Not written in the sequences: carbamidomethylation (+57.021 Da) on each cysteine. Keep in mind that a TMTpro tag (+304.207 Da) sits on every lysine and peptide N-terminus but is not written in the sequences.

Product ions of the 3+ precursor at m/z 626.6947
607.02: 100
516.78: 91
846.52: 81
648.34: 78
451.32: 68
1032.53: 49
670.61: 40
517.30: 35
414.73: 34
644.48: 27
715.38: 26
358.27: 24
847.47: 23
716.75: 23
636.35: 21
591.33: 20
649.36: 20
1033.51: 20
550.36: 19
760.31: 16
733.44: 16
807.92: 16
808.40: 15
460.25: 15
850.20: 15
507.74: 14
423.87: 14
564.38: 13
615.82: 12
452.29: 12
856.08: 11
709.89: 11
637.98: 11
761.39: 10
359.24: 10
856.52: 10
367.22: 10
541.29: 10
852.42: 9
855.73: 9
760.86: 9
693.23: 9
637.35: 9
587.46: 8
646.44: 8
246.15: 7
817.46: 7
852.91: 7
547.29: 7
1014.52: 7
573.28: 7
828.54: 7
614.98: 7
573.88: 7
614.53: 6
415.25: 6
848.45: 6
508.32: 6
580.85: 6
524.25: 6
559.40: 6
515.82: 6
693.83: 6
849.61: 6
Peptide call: LEVSLPSSLGMTIAR [toss-up, 50%] / LEVSLPSSLGMTLAR [toss-up, 50%]
The I/L forms fit the peaks equally well.
Observed mass: 1877.062 Da
Ion assignments (top candidate): 246.15: y2; 359.24: y3; 460.25: y4; 515.82: b7^2+; 516.78: y10^2+; 547.29: b2; 550.36: b8-18^2+; 559.40: b8^2+; 591.33: y5; 607.02: b9-18^2+; 615.82: b9^2+; 644.48: b10^2+; 646.44: b3; 648.34: y6; 649.36: y6 isotope; 709.89: b11^2+; 715.38: b4-18; 733.44: b4; 760.31: b12^2+; 807.92: b13-18^2+; 817.46: b13^2+; 828.54: b5-18; 846.52: b5; 847.47: b5 isotope; 852.42: b14^2+; 1014.52: y10-18; 1032.53: y10; 1033.51: y10 isotope

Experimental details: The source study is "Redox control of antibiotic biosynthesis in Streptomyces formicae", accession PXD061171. This sample is of Streptomyces formicae origin. Conditions of this sample: material: whole-cell biomass; medium: SFM agar; time: 5 days growth. enzyme=trypsin. The spectra come from Orbitrap Eclipse, and fragmentation was by CID. Fragment m/z values are accurate only to about 0.5.